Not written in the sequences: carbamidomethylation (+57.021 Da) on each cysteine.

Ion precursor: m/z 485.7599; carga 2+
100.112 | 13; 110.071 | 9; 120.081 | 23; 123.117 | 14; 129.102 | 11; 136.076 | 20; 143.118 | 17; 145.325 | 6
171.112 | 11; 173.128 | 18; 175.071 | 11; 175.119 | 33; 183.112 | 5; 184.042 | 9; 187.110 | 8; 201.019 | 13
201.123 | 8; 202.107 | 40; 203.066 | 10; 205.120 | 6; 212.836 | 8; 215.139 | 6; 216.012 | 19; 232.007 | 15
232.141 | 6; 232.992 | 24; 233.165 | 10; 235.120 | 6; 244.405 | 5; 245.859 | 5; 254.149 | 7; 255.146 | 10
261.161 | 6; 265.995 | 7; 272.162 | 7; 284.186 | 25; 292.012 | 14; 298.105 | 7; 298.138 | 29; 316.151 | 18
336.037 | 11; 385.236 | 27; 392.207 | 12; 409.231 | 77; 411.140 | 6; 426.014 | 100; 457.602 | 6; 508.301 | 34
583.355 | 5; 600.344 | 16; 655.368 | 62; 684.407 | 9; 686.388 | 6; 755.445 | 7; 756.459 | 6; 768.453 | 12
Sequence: DSLFVPHR (0.99)
Formula: C44H67N13O12 | Theoretical neutral mass: 969.5032 Da | Error: +2.1 ppm | Explained intensity: 36% | Observed mass: 969.505 Da
Assigned peaks:
100.112 | 13 <?>; 110.071 | 9 <H immonium>; 120.081 | 23 <F immonium>; 123.117 | 14 <?>; 129.102 | 11 <?>; 136.076 | 20 <?>; 143.118 | 17 <?>; 145.325 | 6 <?>
171.112 | 11 <?>; 173.128 | 18 <?>; 175.071 | 11 <a2>; 175.119 | 33 <y1>; 183.112 | 5 <?>; 184.042 | 9 <?>; 187.110 | 8 <?>; 201.019 | 13 <?>
201.123 | 8 <?>; 202.107 | 40 <?>; 203.066 | 10 <b2>; 205.120 | 6 <?>; 212.836 | 8 <?>; 215.139 | 6 <?>; 216.012 | 19 <?>; 232.007 | 15 <?>
232.141 | 6 <?>; 232.992 | 24 <?>; 233.165 | 10 <?>; 235.120 | 6 <?>; 244.405 | 5 <?>; 245.859 | 5 <?>; 254.149 | 7 <?>; 255.146 | 10 <?>
261.161 | 6 <?>; 265.995 | 7 <?>; 272.162 | 7 <?>; 284.186 | 25 <?>; 292.012 | 14 <?>; 298.105 | 7 <?>; 298.138 | 29 <b3-H2O>; 316.151 | 18 <b3>
336.037 | 11 <?>; 385.236 | 27 <?>; 392.207 | 12 <y3-NH3>; 409.231 | 77 <y3>; 411.140 | 6 <?>; 426.014 | 100 <?>; 457.602 | 6 <?>; 508.301 | 34 <y4>
583.355 | 5 <?>; 600.344 | 16 <?>; 655.368 | 62 <y5>; 684.407 | 9 <?>; 686.388 | 6 <?>; 755.445 | 7 <?>; 756.459 | 6 <?>; 768.453 | 12 <y6>

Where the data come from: Species in the dataset: Mus musculus and Rattus norvegicus. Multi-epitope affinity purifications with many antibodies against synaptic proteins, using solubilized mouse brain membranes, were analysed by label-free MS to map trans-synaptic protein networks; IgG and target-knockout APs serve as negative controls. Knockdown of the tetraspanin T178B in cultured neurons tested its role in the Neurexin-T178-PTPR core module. Sample conditions: genotype: T178B knockdown (shRNA); treatment: affinity purification with anti-PTPRS; method: Q Exactive HF-X, HCD top25. Enzyme used for proteolysis: trypsin.